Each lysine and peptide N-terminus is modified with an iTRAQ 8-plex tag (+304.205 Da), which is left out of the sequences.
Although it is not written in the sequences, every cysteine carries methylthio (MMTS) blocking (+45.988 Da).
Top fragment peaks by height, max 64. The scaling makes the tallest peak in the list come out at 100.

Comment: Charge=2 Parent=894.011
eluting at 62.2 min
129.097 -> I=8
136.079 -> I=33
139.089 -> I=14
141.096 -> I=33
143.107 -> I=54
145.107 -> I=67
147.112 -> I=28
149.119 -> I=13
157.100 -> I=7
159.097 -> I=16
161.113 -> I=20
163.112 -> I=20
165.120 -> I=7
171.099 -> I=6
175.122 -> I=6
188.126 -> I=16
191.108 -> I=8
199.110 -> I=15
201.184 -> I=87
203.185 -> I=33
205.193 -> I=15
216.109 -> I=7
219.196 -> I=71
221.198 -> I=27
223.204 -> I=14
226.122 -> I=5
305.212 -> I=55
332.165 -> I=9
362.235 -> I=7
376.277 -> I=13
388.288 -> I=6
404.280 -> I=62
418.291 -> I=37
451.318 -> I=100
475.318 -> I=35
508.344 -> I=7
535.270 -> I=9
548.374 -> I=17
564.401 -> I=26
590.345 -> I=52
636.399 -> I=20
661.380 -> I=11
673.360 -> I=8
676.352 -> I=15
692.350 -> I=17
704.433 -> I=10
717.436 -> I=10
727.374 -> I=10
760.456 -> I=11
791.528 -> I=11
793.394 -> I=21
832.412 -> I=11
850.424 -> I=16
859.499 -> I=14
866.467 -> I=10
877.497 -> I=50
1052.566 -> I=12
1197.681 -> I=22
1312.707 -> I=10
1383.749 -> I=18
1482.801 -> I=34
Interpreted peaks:
m/z 305.212: whole tag
m/z 404.280: b1
m/z 451.318: y1
m/z 475.318: b2
m/z 590.345: b3
m/z 636.399: y3
m/z 661.380: b4
m/z 760.456: b5
m/z 1052.566: b7
m/z 1197.681: y8
m/z 1312.707: y9
m/z 1383.749: y10
Interpretation: VADAVEYVGQK
How sure: 99%
Modifications: only the fixed ones; Elemental formula: C66[13C]14H131N19[15N]2O24; Measured neutral mass: 1786.007 Da; Order taken from the database: E6-Y7, G9-Q10

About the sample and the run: The study covers Lupinus albus and Lupinus mutabilis. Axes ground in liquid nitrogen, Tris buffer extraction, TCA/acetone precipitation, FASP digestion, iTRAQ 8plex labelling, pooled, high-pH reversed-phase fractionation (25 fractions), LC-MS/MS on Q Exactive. Recorded for this sample: material: embryonic axes; time: 96 h in vitro culture; medium: Heller medium. The protease here was trypsin. Data acquired on Q Exactive.